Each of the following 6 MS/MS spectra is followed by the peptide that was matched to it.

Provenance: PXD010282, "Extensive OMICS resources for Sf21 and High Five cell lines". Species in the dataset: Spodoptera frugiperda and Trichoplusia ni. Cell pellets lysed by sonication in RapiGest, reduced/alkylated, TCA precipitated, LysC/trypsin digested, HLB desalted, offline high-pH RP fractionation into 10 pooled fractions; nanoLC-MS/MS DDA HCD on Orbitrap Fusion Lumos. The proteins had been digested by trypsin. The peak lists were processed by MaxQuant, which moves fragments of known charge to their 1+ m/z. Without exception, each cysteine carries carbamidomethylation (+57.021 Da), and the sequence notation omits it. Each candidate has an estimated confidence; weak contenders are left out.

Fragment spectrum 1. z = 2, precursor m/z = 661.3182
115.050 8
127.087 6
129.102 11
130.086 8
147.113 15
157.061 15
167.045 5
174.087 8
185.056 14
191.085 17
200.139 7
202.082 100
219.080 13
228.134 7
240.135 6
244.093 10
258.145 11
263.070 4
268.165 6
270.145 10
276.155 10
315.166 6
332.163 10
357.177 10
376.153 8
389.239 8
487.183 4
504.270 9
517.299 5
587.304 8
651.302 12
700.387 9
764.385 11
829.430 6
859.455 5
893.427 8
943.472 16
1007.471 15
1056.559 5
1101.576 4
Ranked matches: {"SNINELM[+15.9949]DIEK": 0.99}
Calculated monoisotopic mass: 1320.6231 Da; Precursor error: -1.0 ppm; Share of listed intensity explained: 74%; Bonds covered: 9 of 10; Precursor neutral mass: 1320.622 Da
What each peak is: y1-H2O 129.10, y1-NH3 130.09, y1 147.11, a2 174.09, b2-NH3 185.06, internal NI-CO 200.14, b2 202.08, internal NI 228.13, internal NE 244.09, y2-H2O 258.15, internal M[+15.9949]D 263.07, y2 276.16, b3 315.17, internal INE 357.18, internal LM[+15.9949]D 376.15, y3 389.24, y4 504.27, y5-CH4SO 587.30, y5 651.30, y6-CH4SO 700.39, y6 764.39, y7-CH4SO 829.43, y7 893.43, y8-CH4SO 943.47, y8 1007.47, y9-CH4SO 1056.56

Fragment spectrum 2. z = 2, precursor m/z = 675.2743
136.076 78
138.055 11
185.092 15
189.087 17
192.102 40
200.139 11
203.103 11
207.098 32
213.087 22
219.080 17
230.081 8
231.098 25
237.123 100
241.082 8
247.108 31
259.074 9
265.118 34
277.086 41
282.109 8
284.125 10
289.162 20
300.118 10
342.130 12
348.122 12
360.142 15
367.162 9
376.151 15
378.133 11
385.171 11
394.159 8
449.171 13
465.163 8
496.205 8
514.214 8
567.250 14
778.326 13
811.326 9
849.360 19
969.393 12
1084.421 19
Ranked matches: {"YTEETATAM[+15.9949]ETS": 0.90}
Calculated monoisotopic mass: 1348.5340 Da; Precursor error: +0.0 ppm; Share of listed intensity explained: 70%; Bonds covered: 3 of 11; Precursor neutral mass: 1348.534 Da
What each peak is: imm(Y) 136.08, y2-H2O 189.09, internal TE-CO 203.10, y2 207.10, internal TE-H2O 213.09, internal AM[+15.9949] 219.08, internal TE 231.10, a2 237.12, b2-H2O 247.11, internal M[+15.9949]E-H2O 259.07, b2 265.12, internal M[+15.9949]E 277.09, internal TEE-H2O 342.13, internal AM[+15.9949]E 348.12, internal TEE 360.14, b3-H2O 376.15, internal M[+15.9949]ET 378.13, b3 394.16, internal TAM[+15.9949]E 449.17, y4-H2O 465.16, b7-H2O 778.33, b8-H2O 849.36

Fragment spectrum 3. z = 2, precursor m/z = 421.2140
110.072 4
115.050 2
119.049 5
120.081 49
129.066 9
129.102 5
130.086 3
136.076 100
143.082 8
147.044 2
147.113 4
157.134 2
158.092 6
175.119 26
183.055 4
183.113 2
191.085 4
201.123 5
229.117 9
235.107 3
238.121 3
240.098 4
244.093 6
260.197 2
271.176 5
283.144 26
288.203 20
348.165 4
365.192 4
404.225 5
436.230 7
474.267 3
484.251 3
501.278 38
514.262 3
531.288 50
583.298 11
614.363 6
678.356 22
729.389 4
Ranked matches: {"YFGGELR": 0.98}
Calculated monoisotopic mass: 840.4130 Da; Precursor error: +0.5 ppm; Share of listed intensity explained: 67%; Bonds covered: 5 of 6; Precursor neutral mass: 840.413 Da
What each peak is: internal GG 115.05, imm(F) 120.08, imm(Y) 136.08, y1-NH3 158.09, y1 175.12, internal GGE 244.09, y2-NH3 271.18, a2 283.14, y2 288.20, y4 474.27, y5-NH3 514.26, y5 531.29, y6 678.36

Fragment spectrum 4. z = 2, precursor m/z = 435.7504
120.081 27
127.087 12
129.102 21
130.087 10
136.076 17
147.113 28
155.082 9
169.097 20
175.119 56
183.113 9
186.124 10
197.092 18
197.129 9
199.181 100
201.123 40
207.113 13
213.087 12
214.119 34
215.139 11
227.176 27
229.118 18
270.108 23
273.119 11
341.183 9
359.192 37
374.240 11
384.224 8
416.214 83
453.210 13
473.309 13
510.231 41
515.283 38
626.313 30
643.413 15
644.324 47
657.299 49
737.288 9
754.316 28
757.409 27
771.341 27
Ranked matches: {"LLEVGPDK": 0.99}
Calculated monoisotopic mass: 869.4858 Da; Precursor error: +0.5 ppm; Share of listed intensity explained: 56%; Bonds covered: 6 of 7; Source protein: Polyisoprenoid diphosphate/phosphate phosphohydrolase PLPP6 isoform X1 (LOC118262791, A0A9R0CV93); Position in protein: 148-155; Organism: Spodoptera frugiperda; Precursor neutral mass: 869.486 Da
What each peak is: internal GP-CO 127.09, y1-H2O 129.10, y1-NH3 130.09, y1 147.11, internal GP 155.08, a2 199.18, internal EV-CO 201.12, internal PD 213.09, b2 227.18, internal EV 229.12, internal GPD 270.11, y3-H2O 341.18, y3 359.19, y4 416.21, y5 515.28, y6-H2O 626.31, y6 644.32, y7 757.41

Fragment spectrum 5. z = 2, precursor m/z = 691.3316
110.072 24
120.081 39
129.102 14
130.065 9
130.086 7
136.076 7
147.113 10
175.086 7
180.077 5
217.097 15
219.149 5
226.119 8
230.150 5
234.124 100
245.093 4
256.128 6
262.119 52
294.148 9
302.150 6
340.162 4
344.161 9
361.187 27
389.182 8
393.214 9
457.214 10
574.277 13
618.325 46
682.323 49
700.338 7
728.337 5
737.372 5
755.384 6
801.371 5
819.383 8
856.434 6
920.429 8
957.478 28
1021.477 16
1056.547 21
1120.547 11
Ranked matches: {"NFVTTHPQYM[+15.9949]K": 0.99}
Calculated monoisotopic mass: 1380.6496 Da; Precursor error: -0.7 ppm; Share of listed intensity explained: 87%; Bonds covered: 8 of 10; Precursor neutral mass: 1380.649 Da
What each peak is: imm(H) 110.07, imm(F) 120.08, y1-H2O 129.10, y1-NH3 130.09, imm(Y) 136.08, y1 147.11, internal PQ 226.12, y2-CH4SO 230.15, a2 234.12, b2-NH3 245.09, b2 262.12, y2 294.15, internal TTH 340.16, b3-NH3 344.16, b3 361.19, internal PQY 389.18, y3-CH4SO 393.21, y3 457.21, y5-CH4SO 618.33, y5 682.32, b6 700.34, y6-CH4SO 755.38, y6 819.38, y7-CH4SO 856.43, y7 920.43, y8-CH4SO 957.48, y8 1021.48, y9-CH4SO 1056.55, y9 1120.55

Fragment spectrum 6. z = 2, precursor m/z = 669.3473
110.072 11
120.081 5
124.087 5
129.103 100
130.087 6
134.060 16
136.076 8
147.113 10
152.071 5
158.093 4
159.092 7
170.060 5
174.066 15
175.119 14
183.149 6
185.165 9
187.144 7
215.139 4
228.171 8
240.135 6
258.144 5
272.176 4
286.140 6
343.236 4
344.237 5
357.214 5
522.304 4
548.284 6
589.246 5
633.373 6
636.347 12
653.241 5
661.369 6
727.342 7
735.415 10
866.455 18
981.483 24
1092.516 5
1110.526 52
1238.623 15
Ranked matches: {"VKEDMVNYALR": 0.99}
Calculated monoisotopic mass: 1336.6809 Da; Precursor error: -0.7 ppm; Share of listed intensity explained: 40%; Bonds covered: 8 of 10; Precursor neutral mass: 1336.680 Da
What each peak is: imm(Y) 136.08, y1-NH3 158.09, y1 175.12, b2 228.17, b3 357.21, y4 522.30, y5 636.35, y6 735.42, y7 866.46, y8 981.48, y9-H2O 1092.52, y9 1110.53, y10 1238.62